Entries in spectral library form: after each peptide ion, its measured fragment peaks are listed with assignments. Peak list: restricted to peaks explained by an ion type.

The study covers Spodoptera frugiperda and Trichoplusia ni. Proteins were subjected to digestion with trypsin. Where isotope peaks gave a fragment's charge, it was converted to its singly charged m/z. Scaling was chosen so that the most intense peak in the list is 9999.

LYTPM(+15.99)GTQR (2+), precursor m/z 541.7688
136.08, 9999 <Imm-Y>
158.09, 558 <y1-17>
175.12, 3654 <y1>
249.16, 7714 <a2>
277.15, 4831 <b2>
403.70, 742 <y7(2+)>
461.25, 2341 <y4>
544.28, 1401 <y5-64>
608.28, 1359 <y5>
641.34, 8744 <y6-64>
705.34, 9301 <y6>
742.38, 3105 <y7-64>
788.37, 1072 <y7-18>
806.38, 3073 <y7>
905.45, 688 <y8-64>
Est. probability: 99%

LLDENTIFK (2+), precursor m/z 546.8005
120.08, 2365 <Imm-F>
129.10, 1770 <y1-18>
130.09, 1194 <y1-17>
147.11, 2213 <y1>
197.13, 504 <int(TI-18)>
198.09, 572 <int(NT-18)>
199.18, 9999 <a2>
201.12, 409 <int(LD-28)>
215.14, 928 <int(TI)>
216.10, 513 <int(NT)>
217.08, 279 <int(DE-28)>
227.18, 2293 <b2>
229.12, 419 <int(LD)>
233.17, 380 <int(IF-28)>
245.08, 682 <int(DE)>
261.16, 528 <int(IF)>
294.18, 2539 <y2>
327.13, 389 <int(ENT-18)>
345.14, 482 <int(ENT)>
359.12, 566 <int(DEN)>
407.27, 777 <y3>
460.17, 2119 <int(DENT)>
508.31, 443 <y4>
622.36, 485 <y5>
733.39, 285 <y6-18>
751.40, 843 <y6>
866.43, 3359 <y7>
979.51, 1062 <y8>
Est. probability: 99%

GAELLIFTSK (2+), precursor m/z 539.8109
120.08, 4543 <Imm-F>
129.07, 9999 <b2>
129.10, 5454 <y1-18>
130.09, 2356 <y1-17>
147.11, 3903 <y1>
199.18, 2408 <int(LL-28)>
201.09, 638 <int(AE)>
215.14, 1931 <int(EL-28)>
216.13, 1539 <y2-18>
227.18, 2946 <int(LL)>
230.11, 835 <a3>
233.16, 1548 <int(IF-28)>
234.14, 5131 <y2>
243.13, 1633 <int(EL)>
249.12, 848 <int(FT)>
258.11, 6786 <b3>
261.16, 1587 <int(IF)>
317.18, 803 <y3-18>
335.19, 5829 <y3>
338.21, 904 <int(ELL-18)>
343.20, 1398 <a4>
356.22, 720 <int(ELL)>
362.21, 689 <int(IFT)>
371.19, 1914 <b4>
464.25, 1695 <y4-18>
482.26, 7655 <y4>
595.35, 5151 <y5>
708.43, 5073 <y6>
821.51, 2042 <y7>
950.55, 715 <y8>
Est. probability: 99%

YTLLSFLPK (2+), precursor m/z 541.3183
120.08, 2295 <Imm-F>
129.10, 1269 <y1-18>
130.09, 489 <y1-17>
136.08, 9999 <Imm-Y>
147.11, 1262 <y1>
187.14, 1632 <int(TL-28)>
197.13, 285 <int(TL-18)>
199.18, 1040 <int(LL-28)>
215.14, 820 <int(TL)>
226.15, 1213 <y2-18>
227.18, 726 <int(LL)>
235.11, 693 <int(SF)>
237.12, 4235 <a2>
244.17, 7377 <y2>
247.11, 2461 <b2-18>
265.12, 1538 <b2>
296.20, 514 <int(LLS-18)>
314.21, 565 <int(LLS)>
330.18, 1615 <int(LSF-18)>
348.19, 1477 <int(LSF)>
357.25, 1084 <y3>
360.19, 1024 <b3-18>
461.28, 1015 <int(LLSF)>
504.32, 281 <y4>
591.35, 1609 <y5>
704.43, 1666 <y6>
817.52, 1214 <y7>
918.56, 323 <y8>
Est. probability: 99%

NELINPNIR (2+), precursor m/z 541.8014
158.09, 818 <y1-17>
175.12, 5188 <y1>
212.10, 1987 <int(NP)>
216.10, 6494 <a2>
226.08, 3295 <b2-18>
227.07, 568 <b2-17>
228.13, 793 <int(IN)>
244.09, 9267 <b2>
288.20, 749 <y2>
325.19, 752 <int(INP)>
339.17, 599 <b3-18>
340.15, 1156 <b3-17>
357.18, 5718 <b3>
385.22, 1117 <y3-17>
482.27, 2591 <y4-17>
499.30, 7188 <y4>
596.32, 1685 <y5-17>
613.34, 9073 <y5>
726.43, 9999 <y6>
839.51, 7188 <y7>
Est. probability: 99%